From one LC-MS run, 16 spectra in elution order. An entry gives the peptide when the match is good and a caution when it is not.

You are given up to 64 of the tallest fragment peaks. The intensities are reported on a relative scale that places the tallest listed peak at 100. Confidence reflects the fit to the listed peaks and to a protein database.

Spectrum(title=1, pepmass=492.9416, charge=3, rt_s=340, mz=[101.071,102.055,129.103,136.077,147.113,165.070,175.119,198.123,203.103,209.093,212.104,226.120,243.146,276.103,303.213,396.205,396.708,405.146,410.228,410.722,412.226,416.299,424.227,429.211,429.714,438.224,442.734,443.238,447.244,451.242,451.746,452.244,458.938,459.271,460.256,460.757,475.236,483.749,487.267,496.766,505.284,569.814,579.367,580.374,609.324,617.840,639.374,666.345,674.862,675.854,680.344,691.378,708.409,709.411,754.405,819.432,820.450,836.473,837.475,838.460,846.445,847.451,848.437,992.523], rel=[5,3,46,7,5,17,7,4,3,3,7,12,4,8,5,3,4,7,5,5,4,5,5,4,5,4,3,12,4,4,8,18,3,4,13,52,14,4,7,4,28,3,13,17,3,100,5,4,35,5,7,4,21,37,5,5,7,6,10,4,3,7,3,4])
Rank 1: KNPQPPREQGGLR, 0.90
Calculated monoisotopic mass: 1475.7957 Da; Source protein: Stage 0 sporulation protein A homolog (DEACI_0040, A0A8S0W1K0)
Fragment assignments: 175.119 -> y1 | 505.284 -> y9^2 | 617.840 -> y11^2 | 412.226 -> y11^3 | 674.862 -> y12^2 | 243.146 -> b2 | 496.766 -> y9-NH3^2 | 609.324 -> y11-NH3^2 | 666.345 -> y12-NH3^2 | 226.120 -> b2-NH3 | 487.267 -> precursor-NH3^3 | 101.071 -> imm Q | 102.055 -> imm E

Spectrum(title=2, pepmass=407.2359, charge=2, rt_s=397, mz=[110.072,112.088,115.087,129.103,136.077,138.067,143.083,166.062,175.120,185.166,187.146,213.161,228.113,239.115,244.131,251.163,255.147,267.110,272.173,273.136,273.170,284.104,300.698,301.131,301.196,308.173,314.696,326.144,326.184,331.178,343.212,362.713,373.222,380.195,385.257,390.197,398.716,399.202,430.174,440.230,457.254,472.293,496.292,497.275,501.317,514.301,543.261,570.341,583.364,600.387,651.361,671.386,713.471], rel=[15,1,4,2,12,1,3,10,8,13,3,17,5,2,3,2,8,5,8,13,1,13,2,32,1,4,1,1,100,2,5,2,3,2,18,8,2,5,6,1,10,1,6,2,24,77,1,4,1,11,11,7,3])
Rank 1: AATLNPAR, 0.95
Calculated monoisotopic mass: 812.4505 Da; Source protein: N-acetylglucosamine-6-phosphate deacetylase (DEACI_2009, A0A8S0W901)
Fragment assignments: 175.120 -> y1 | 343.212 -> y3 | 457.254 -> y4 | 570.341 -> y5 | 671.386 -> y6 | 143.083 -> b2 | 244.131 -> b3 | 326.184 -> y3-NH3 | 440.230 -> y4-NH3 | 362.713 -> y7-H2O^2 | 115.087 -> a2 | 112.088 -> imm R-NH3

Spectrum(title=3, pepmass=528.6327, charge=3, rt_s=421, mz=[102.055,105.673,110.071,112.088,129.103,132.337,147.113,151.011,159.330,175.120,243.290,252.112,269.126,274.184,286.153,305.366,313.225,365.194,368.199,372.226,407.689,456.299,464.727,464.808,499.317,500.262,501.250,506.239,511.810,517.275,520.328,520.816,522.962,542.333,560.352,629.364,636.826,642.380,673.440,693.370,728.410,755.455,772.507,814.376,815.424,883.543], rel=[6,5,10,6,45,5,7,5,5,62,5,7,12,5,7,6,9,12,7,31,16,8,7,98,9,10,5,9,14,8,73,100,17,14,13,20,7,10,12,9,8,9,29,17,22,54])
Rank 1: KAIKEAQGESGLPGAK, 0.90
Calculated monoisotopic mass: 1582.8679 Da; Source protein: 3-hydroxy-3-methylglutaryl CoA synthase (DEACI_1865, A0A8S0WFN5)
Fragment assignments: 147.113 -> y1 | 372.226 -> y4 | 542.333 -> y6 | 629.364 -> y7 | 815.424 -> y9 | 313.225 -> b3 | 129.103 -> y1-H2O | 522.962 -> precursor-NH3^3 | 102.055 -> imm E
Probably mixed in: ERVISGLKR, charge 2, m/z 529.33; its peaks: 175.120 -> y1 | 286.153 -> b2 | 560.352 -> y5 | 673.440 -> y6 | 772.507 -> y7 | 883.543 -> b8

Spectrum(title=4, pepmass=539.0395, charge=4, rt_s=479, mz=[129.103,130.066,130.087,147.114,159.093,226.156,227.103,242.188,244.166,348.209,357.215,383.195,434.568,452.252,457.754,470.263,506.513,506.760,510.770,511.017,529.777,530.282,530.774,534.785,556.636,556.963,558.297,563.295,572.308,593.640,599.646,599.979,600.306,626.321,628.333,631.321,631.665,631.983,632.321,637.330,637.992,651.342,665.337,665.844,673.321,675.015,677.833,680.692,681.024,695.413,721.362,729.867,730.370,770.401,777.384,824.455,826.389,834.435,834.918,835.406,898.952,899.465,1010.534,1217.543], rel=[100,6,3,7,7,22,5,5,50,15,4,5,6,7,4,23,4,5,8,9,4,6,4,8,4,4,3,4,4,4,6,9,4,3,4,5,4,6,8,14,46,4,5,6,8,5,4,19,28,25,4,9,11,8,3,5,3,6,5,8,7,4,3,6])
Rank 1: LKDEKGKDQTWEPKPEPK, 0.99
Calculated monoisotopic mass: 2152.1164 Da; Source protein: CRISPR-associated protein Csh2 (DEACI_0126, A0A8S0XCT7)
Fragment assignments: 147.114 -> y1 | 244.166 -> y2 | 470.263 -> y4 | 695.413 -> y6 | 348.209 -> y6^2 | 824.455 -> y7 | 1010.534 -> y8 | 677.833 -> y11^2 | 770.401 -> y13^2 | 834.435 -> y14^2 | 556.636 -> y14^3 | 599.646 -> y15^3 | 637.992 -> y16^3 | 680.692 -> y17^3 | 510.770 -> y17^4 | 242.188 -> b2 | 357.215 -> b3 | 457.754 -> b8^2 | 572.308 -> b10^2 | 729.867 -> b12^2 | 637.330 -> b16^3 | 129.103 -> y1-H2O | 130.087 -> y1-NH3 | 226.156 -> y2-H2O | 452.252 -> y4-H2O | 563.295 -> b10-H2O^2 | 721.362 -> b12-NH3^2 | 534.785 -> precursor-NH3^4 | 227.103 -> internal EP | 159.093 -> imm W | 511.017 -> y17^4 isotope | 599.979 -> y15^3 isotope | 681.024 -> y17^3 isotope | 730.370 -> b12^2 isotope

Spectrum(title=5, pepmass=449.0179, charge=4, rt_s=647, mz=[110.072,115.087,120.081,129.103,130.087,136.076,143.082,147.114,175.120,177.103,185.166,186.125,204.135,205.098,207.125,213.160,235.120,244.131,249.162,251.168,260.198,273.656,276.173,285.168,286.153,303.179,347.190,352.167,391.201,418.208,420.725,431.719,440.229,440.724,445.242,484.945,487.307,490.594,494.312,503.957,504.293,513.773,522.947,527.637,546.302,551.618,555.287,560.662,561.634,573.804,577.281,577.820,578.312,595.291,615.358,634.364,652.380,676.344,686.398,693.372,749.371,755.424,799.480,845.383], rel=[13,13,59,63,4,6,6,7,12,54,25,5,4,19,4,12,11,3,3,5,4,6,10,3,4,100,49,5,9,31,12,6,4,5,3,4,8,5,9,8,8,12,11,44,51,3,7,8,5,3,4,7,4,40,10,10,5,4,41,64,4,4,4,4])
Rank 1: LVAGGKLKPGDRLPSER, 0.99
Calculated monoisotopic mass: 1792.0319 Da; Source protein: GntR bacterial regulatory protein HTH signature (DEACI_2580, A0A8S0WGP5)
Fragment assignments: 175.120 -> y1 | 391.201 -> y3 | 513.773 -> y9^2 | 577.820 -> y10^2 | 634.364 -> y11^2 | 484.945 -> y13^3 | 755.424 -> y14^2 | 503.957 -> y14^3 | 527.637 -> y15^3 | 560.662 -> y16^3 | 213.160 -> b2 | 286.153 -> y2-H2O | 185.166 -> a2 | 504.293 -> y14^3 isotope

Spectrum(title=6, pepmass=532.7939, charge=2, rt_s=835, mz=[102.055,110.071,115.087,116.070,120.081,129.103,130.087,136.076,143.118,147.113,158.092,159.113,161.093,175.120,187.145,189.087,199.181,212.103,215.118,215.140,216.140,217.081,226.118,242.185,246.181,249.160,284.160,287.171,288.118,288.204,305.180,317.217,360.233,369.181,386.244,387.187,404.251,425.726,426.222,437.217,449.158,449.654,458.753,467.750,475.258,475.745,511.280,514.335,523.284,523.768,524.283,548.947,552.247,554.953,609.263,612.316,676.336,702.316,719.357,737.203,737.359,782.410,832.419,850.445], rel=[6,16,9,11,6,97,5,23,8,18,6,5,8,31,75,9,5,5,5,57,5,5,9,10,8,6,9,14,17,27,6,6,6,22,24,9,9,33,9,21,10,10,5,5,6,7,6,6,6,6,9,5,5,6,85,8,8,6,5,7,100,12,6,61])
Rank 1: TLIKGDFDR, 0.99
Calculated monoisotopic mass: 1063.5662 Da; Source protein: Glutamyl-tRNA(Gln) amidotransferase subunit A (gatA, A0A8S0Y3T6)
Fragment assignments: 175.120 -> y1 | 437.217 -> y3 | 552.247 -> y4 | 609.263 -> y5 | 737.359 -> y6 | 369.181 -> y6^2 | 850.445 -> y7 | 425.726 -> y7^2 | 215.140 -> b2 | 158.092 -> y1-NH3 | 719.357 -> y6-H2O | 187.145 -> a2 | 524.283 -> precursor-NH3^2 | 120.081 -> imm F

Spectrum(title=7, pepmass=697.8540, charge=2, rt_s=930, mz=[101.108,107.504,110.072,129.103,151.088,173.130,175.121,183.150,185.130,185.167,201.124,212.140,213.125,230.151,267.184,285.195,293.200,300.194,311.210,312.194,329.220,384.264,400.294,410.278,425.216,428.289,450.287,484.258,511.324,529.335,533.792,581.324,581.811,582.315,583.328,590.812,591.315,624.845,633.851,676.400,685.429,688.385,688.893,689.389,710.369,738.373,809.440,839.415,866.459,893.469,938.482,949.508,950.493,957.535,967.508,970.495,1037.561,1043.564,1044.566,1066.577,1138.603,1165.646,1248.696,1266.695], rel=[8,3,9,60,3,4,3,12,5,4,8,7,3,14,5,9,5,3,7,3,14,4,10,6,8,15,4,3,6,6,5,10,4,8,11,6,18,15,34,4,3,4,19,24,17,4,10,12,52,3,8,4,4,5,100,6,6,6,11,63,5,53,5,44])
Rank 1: VIRDELEDSYR, 0.60; none of these, 0.40
Fragment assignments: 175.121 -> y1 | 425.216 -> y3 | 970.495 -> b8 | 185.167 -> a2
Probably mixed in: KTVVTGVEMFRK, charge 2, m/z 697.90; its peaks: 230.151 -> b2 | 329.220 -> b3 | 428.289 -> b4 | 529.335 -> b5 | 581.324 -> y4 | 685.429 -> b7 | 710.369 -> y5 | 866.459 -> y7 | 967.508 -> y8 | 1066.577 -> y9 | 1165.646 -> y10 | 1266.695 -> y11

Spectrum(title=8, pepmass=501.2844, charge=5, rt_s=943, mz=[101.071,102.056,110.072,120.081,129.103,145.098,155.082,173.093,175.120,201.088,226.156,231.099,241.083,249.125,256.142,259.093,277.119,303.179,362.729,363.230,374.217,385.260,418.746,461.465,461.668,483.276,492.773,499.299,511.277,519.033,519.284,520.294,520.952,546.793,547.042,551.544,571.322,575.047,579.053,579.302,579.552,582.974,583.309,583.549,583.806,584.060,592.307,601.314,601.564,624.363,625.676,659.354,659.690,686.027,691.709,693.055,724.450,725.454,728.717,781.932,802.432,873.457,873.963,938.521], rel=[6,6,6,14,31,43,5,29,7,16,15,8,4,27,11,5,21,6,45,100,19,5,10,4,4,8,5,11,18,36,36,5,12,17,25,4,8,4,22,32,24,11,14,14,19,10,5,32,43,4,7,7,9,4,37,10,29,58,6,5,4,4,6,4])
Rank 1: AEPKPAEVRESIAKAEPKPAEVR, 0.60; none of these, 0.40
Fragment assignments: 175.120 -> y1 | 571.322 -> y5 | 693.055 -> y19^3 | 201.088 -> b2 | 173.093 -> a2 | 102.056 -> imm E

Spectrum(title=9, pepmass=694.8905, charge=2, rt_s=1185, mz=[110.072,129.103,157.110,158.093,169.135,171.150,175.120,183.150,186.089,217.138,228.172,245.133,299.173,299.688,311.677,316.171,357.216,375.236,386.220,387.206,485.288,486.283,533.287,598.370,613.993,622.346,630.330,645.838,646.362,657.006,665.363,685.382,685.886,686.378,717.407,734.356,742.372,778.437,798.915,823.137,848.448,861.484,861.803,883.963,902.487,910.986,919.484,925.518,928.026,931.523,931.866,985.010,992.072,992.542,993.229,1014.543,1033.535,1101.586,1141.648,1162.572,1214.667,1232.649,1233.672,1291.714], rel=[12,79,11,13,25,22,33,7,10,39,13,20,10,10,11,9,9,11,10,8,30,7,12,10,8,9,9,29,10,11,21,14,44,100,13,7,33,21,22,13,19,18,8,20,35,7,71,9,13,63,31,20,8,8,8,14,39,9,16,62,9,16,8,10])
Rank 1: RPNLIYAGESIR, 0.90
Calculated monoisotopic mass: 1387.7572 Da; Source protein: LysM domain protein (DEACI_1312, A0A8S0W7E3)
Fragment assignments: 175.120 -> y1 | 375.236 -> y3 | 1232.649 -> y11 | 1014.543 -> b9 | 1101.586 -> b10 | 1214.667 -> b11 | 157.110 -> y1-H2O | 158.093 -> y1-NH3 | 685.886 -> precursor-H2O^2 | 686.378 -> precursor-NH3^2
Probably mixed in: VKEMGQALFGPGR, charge 2, m/z 695.37; its peaks: 228.172 -> b2 | 357.216 -> b3 | 386.220 -> y4 | 533.287 -> y5 | 717.407 -> y7 | 902.487 -> y9 | 1033.535 -> y10 | 1162.572 -> y11

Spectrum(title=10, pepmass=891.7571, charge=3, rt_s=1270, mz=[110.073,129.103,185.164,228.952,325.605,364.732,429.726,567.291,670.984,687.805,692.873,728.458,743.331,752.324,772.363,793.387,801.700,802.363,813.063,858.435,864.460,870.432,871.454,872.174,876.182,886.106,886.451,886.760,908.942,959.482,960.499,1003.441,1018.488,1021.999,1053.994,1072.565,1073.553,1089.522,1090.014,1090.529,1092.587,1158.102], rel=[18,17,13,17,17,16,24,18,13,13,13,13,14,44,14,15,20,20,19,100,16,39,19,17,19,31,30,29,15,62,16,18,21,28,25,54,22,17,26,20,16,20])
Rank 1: TAVSHAAAGADM[+15.9949]VAPSDMMDGRVGAIR, 0.25; TAVSHAAAGADMVAPSDM[+15.9949]MDGRVGAIR, 0.20; TAVSHAAAGADMVAPSDMM[+15.9949]DGRVGAIR, 0.15; none of these, 0.40
The fragments leave the site open.
Fragment assignments for the first candidate: 728.458 -> y7 | 364.732 -> y7^2 | 1018.488 -> y20^2 | 1053.994 -> y21^2 | 1089.522 -> y22^2 | 567.291 -> b6 | 1021.999 -> y21-CH4SO^2 | 870.432 -> precursor-CH4SO^3 | 110.073 -> imm H | 1090.014 -> y22^2 isotope
Probably mixed in: SKESADGGEAAGGGEAEVLTPEEQLSR, charge 3, m/z 892.09; its peaks: 858.435 -> y7 | 959.482 -> y8 | 1003.441 -> b11 | 1072.565 -> y9

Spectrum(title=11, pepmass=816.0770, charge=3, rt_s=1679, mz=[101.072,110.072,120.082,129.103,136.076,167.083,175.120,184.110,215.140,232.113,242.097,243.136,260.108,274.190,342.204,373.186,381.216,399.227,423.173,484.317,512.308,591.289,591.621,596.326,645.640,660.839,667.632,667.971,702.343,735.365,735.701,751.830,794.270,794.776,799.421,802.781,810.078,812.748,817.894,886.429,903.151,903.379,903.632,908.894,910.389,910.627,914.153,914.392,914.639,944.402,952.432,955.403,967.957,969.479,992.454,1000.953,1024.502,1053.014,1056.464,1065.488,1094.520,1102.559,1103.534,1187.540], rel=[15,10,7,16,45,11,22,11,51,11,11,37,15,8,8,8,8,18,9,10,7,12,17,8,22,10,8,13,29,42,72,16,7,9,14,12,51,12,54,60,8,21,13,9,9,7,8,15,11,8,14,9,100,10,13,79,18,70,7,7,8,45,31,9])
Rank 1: EIVGIYHGEEEAERAQAEFIR, 0.90
Calculated monoisotopic mass: 2445.1925 Da; Source protein: Tyrosine--tRNA ligase (tyrS, A0A8S0XV30)
Fragment assignments: 175.120 -> y1 | 817.894 -> y14^2 | 886.429 -> y15^2 | 967.957 -> y16^2 | 1024.502 -> y17^2 | 1053.014 -> y18^2 | 702.343 -> y18^3 | 1102.559 -> y19^2 | 735.365 -> y19^3 | 243.136 -> b2 | 342.204 -> b3 | 399.227 -> b4 | 512.308 -> b5 | 381.216 -> b4-H2O | 215.140 -> a2 | 484.317 -> a5 | 810.078 -> precursor-H2O^3 | 101.072 -> imm Q | 110.072 -> imm H | 120.082 -> imm F | 136.076 -> imm Y | 735.701 -> y19^3 isotope

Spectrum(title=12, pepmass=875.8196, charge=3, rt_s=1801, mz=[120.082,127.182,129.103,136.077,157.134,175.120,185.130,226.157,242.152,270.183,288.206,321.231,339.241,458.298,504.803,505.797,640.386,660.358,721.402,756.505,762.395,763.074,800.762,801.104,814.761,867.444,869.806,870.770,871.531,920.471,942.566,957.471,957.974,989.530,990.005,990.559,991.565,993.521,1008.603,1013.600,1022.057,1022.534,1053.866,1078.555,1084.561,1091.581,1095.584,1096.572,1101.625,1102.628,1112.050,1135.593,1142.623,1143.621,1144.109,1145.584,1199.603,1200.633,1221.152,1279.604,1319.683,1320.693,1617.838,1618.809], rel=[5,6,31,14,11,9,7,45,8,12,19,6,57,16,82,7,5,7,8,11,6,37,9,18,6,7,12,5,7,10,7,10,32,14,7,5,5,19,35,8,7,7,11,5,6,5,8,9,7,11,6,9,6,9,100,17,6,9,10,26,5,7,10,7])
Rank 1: PKIPFGPTYKEMLDPGRIAPEIR, 0.90
Calculated monoisotopic mass: 2624.4149 Da; Source protein: Cysteine synthase (DEACI_0293, A0A8S0X182)
Fragment assignments: 175.120 -> y1 | 288.206 -> y2 | 1008.603 -> y9 | 504.803 -> y9^2 | 993.521 -> y17^2 | 1022.057 -> y18^2 | 1095.584 -> y19^2 | 1144.109 -> y20^2 | 763.074 -> y20^3 | 1200.633 -> y21^2 | 226.157 -> b2 | 339.241 -> b3 | 640.386 -> b6 | 1617.838 -> b14 | 991.565 -> y9-NH3 | 1135.593 -> y20-NH3^2 | 321.231 -> b3-H2O | 1096.572 -> b20-NH3^2 | 869.806 -> precursor-H2O^3 | 157.134 -> internal IA-CO | 185.130 -> internal IA | 120.082 -> imm F | 136.077 -> imm Y

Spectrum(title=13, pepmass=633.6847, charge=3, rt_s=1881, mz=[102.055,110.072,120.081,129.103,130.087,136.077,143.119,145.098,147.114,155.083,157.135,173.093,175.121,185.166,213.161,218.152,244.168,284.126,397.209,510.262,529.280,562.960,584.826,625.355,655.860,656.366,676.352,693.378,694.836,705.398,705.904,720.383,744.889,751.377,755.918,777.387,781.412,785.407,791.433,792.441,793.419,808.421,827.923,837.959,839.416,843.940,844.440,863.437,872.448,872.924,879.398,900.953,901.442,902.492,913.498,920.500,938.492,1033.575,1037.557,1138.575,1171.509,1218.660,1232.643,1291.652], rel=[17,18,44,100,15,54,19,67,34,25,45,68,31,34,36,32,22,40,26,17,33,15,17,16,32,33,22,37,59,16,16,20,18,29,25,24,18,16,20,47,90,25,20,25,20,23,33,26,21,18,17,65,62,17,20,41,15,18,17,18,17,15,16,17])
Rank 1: VLTPGAQWEIKEMLQR, 0.90
Calculated monoisotopic mass: 1898.0084 Da; Source protein: Flavin-dependent thymidylate synthase (thyX, A0A8S0WLM2)
Fragment assignments: 175.121 -> y1 | 676.352 -> y5 | 1232.643 -> y9 | 744.889 -> y12^2 | 793.419 -> y13^2 | 529.280 -> y13^3 | 843.940 -> y14^2 | 562.960 -> y14^3 | 213.161 -> b2 | 185.166 -> a2 | 102.055 -> imm E | 844.440 -> y14^2 isotope

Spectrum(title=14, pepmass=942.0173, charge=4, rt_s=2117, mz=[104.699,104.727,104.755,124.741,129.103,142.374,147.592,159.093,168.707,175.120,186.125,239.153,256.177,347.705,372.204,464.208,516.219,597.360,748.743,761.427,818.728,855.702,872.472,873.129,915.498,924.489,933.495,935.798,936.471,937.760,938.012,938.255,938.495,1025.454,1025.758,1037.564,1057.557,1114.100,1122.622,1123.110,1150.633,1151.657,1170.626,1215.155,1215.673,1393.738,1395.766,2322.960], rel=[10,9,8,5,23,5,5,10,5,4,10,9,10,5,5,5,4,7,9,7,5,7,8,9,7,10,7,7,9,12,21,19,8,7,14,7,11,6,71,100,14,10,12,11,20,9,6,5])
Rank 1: VRPPFPAQSGLWGKPTNINNVETWANVPHILRR, 0.90
Calculated monoisotopic mass: 3764.0176 Da; Source protein: NADH:ubiquinone reductase (H+-translocating) (DEACI_0615, A0A8S0WF70)
Fragment assignments: 175.120 -> y1 | 1122.622 -> y19^2 | 748.743 -> y19^3 | 1215.155 -> y21^2 | 872.472 -> y22^3 | 1170.626 -> y31^3 | 256.177 -> b2 | 597.360 -> b5 | 347.705 -> b6^2 | 1037.564 -> b10 | 1150.633 -> b11 | 1393.738 -> b13 | 761.427 -> b14^2 | 1114.100 -> y19-NH3^2 | 239.153 -> b2-NH3 | 937.760 -> precursor-NH3^4 | 372.204 -> internal WGK | 159.093 -> imm W | 938.012 -> precursor-NH3^4 isotope | 938.255 -> precursor-NH3^4 2nd isotope

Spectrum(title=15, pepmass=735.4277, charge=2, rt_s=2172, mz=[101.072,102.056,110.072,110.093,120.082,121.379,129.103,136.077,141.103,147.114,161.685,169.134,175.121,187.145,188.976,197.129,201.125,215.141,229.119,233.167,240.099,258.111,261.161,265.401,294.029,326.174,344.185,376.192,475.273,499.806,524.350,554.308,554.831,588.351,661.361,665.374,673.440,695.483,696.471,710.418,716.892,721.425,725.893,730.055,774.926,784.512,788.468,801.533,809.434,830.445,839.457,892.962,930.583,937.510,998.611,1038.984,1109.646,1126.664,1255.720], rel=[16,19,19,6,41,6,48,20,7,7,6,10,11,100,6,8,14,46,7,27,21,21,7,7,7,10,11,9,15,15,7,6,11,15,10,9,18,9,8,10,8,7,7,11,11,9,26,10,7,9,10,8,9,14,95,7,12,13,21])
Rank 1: TIEQPLTVLWAAK, 0.99
Calculated monoisotopic mass: 1468.8290 Da; Source protein: ABC transporter periplasmic binding domain protein (DEACI_0593, A0A8S0XV21)
Fragment assignments: 147.114 -> y1 | 475.273 -> y4 | 588.351 -> y5 | 788.468 -> y7 | 998.611 -> y9 | 499.806 -> y9^2 | 1126.664 -> y10 | 1255.720 -> y11 | 215.141 -> b2 | 344.185 -> b3 | 129.103 -> y1-H2O | 201.125 -> y2-NH3 | 1109.646 -> y10-NH3 | 554.831 -> y10-H2O^2 | 197.129 -> b2-H2O | 326.174 -> b3-H2O | 187.145 -> a2 | 240.099 -> internal EQ-H2O | 258.111 -> internal EQ | 524.350 -> internal PLTVL | 101.072 -> imm Q | 102.056 -> imm E

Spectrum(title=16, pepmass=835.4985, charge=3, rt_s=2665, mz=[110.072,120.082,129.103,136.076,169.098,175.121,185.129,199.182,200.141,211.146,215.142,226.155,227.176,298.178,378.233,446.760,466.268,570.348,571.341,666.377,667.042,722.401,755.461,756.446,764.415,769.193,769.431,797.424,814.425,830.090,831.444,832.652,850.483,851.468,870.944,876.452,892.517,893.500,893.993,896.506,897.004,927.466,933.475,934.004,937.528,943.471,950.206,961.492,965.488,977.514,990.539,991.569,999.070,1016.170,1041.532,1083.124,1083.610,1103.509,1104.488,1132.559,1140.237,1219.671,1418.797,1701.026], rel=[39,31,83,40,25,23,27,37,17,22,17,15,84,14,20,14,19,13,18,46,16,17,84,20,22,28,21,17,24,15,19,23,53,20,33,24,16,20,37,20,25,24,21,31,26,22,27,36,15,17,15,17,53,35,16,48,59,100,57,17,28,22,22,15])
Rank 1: LLIPAPLSPALQADLQATAVKAFR, 0.90
Calculated monoisotopic mass: 2503.4526 Da; Source protein: D-alanine--D-alanine ligase (ddl, A0A8S0VXI6)
Fragment assignments: 175.121 -> y1 | 991.569 -> y9 | 1219.671 -> y11 | 1418.797 -> y13 | 850.483 -> y16^2 | 893.993 -> y17^2 | 999.070 -> y19^2 | 1083.124 -> y21^2 | 227.176 -> b2 | 990.539 -> y19-NH3^2 | 1083.610 -> b22-NH3^2 | 199.182 -> a2 | 298.178 -> internal PLS | 466.268 -> internal PAPLS | 120.082 -> imm F

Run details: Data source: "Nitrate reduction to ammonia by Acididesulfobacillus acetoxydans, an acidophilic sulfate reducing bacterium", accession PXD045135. Origin (species): Acididesulfobacillus acetoxydans. Recorded for this sample: strain: DSM 29876; material: cells; medium: anoxic basal medium with glycerol and yeast extract; time: mid-exponential phase; treatment: sulfate as electron acceptor (20 mM sulfate). Protease used: trypsin. Setup: Orbitrap Exploris 480, HCD.